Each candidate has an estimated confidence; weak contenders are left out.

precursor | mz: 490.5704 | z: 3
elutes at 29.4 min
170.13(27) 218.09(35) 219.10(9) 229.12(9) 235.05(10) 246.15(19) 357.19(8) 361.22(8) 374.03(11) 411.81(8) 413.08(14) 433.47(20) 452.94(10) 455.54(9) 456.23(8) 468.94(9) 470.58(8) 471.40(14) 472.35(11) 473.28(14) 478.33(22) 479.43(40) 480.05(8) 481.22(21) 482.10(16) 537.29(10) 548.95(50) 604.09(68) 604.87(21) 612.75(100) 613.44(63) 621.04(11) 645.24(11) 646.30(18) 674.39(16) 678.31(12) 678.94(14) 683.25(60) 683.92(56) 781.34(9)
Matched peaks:
a2: 218.09
b2: 246.15
b3 or y3: 374.03
y4: 537.29
y9^2+ or b9^2+: 548.95
y10^2+: 612.75
y11^2+: 678.31
y6: 781.34
Sequence: NMQDTVEDYK[Label:13C(6)]SK[Label:13C(6)], likely, 65%

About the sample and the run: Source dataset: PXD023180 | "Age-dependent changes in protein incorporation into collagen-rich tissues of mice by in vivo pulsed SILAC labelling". The specimen is from Mus musculus. Experimental condition: treatment: pulsed SILAC heavy lysine diet. Proteins were digested with trypsin. Fragmentation was carried out by CID. MS2 resolution: low (0.5 m/z tolerance).